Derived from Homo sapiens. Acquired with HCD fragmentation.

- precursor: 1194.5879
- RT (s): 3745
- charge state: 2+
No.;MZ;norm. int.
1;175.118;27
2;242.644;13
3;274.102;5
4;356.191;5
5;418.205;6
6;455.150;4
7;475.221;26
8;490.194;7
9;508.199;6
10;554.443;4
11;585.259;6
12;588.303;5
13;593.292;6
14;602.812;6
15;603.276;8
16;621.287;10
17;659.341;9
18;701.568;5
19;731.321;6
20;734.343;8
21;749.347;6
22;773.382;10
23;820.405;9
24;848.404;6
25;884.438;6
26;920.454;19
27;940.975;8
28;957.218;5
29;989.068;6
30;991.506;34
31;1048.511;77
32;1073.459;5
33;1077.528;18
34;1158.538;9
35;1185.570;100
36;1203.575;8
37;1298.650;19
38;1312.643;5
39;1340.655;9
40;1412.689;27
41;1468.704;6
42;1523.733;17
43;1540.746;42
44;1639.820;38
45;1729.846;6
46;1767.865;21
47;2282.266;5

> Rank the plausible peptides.
SFGDTLQVQNIHGAFNALGGADR
Match confidence: 99%
Could also be: none close

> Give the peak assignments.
{"y1": 175.12, "int GDT": 274.10, "int QVQ": 356.19, "y4": 418.21, "y5": 475.22, "b5-H2O": 490.19, "b5": 508.20, "y6": 588.30, "y12 2+": 593.29, "b6-H2O": 603.28, "b6": 621.29, "y7": 659.34, "b7-H2O": 731.32, "b7": 749.35, "y8": 773.38, "y16 2+": 820.41, "b8": 848.40, "y17 2+": 884.44, "y9": 920.45, "y18 2+": 940.98, "y10": 991.51, "y11": 1048.51, "y21 2+": 1077.53, "y12": 1185.57, "b11": 1203.58, "y13": 1298.65, "b12": 1340.66, "y14": 1412.69, "b14": 1468.70, "y15-NH3": 1523.73, "y15": 1540.75, "y16": 1639.82, "b16": 1729.85, "y17": 1767.87}

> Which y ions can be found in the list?
y1, y4, y5, y6, y7, y8, y9, y10, y11, y12, y13, y14, y15, y16, y17, y18 and y21.

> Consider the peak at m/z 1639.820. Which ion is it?
m/z 1639.820, ion y16, the last 16 residues (VQNIHGAFNALGGADR), charge 1+.

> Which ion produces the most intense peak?
The signal at m/z 1185.570 is annotated y12: the last 12 residues (HGAFNALGGADR), charge 1+.